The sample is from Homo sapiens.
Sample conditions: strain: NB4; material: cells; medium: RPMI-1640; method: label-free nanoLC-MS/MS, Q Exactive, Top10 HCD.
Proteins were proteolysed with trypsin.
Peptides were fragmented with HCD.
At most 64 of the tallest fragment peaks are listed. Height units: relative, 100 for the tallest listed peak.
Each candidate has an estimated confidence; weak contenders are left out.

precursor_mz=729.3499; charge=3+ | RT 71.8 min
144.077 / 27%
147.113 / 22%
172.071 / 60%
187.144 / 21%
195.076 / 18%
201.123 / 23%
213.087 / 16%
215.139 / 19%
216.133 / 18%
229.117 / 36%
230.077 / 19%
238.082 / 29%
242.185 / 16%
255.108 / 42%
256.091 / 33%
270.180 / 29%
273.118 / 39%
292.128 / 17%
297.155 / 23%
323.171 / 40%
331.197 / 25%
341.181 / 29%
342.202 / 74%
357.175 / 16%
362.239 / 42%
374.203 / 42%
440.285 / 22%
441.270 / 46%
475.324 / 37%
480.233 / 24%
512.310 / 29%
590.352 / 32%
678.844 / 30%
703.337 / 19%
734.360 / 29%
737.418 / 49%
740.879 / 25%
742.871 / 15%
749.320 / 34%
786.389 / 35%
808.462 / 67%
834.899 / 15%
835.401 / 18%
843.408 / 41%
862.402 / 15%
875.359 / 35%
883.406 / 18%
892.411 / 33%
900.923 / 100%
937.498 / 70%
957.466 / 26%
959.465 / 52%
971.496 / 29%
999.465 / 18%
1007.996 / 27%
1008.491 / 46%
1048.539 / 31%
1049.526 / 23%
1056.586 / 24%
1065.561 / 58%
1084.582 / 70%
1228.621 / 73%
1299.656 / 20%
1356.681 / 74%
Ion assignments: y1 at 147.113, y3 at 362.239, y4 at 475.324, y5 at 590.352, y6 at 737.418, y7 at 808.462, y8 at 937.498, y9 at 1065.561, y10 at 1228.621, y11 at 1299.656, y12 at 1356.681, y12²⁺ at 678.844, y13²⁺ at 742.871, y14²⁺ at 786.389, y15²⁺ at 843.408, y16²⁺ at 900.923, y17²⁺ at 957.466, y18²⁺ at 1007.996, b1 at 172.071, b2 at 273.118, y9-NH3 at 1048.539, y13-NH3²⁺ at 734.360, y15-NH3²⁺ at 834.899, y16-NH3²⁺ at 892.411, b2-H2O at 255.108, b2-NH3 at 256.091, a1 at 144.077, internal TI-CO at 187.144, internal IS at 201.123, internal TI at 215.139, internal SK at 216.133, internal ID at 229.117, internal DN at 230.077, internal YQ at 292.128, y15-NH3²⁺ 13C at 835.401, y18²⁺ 13C at 1008.491
Candidate sequences:
  [+43.0058]-QTIDNSQGAYQEAFDISKK [99%]
Mods: carbamylation on the N-terminus
Elemental formula: C93H144N26O35
Precursor mass error: -0.4 ppm
Intensity explained: 62%
Backbone bonds with an ion: 17 of 18
Source protein: 14-3-3 protein theta (YWHAQ, P27348)
Protein positions: 140-158
Protein's organism: Homo sapiens
Residues the ladder does not order: S17-K18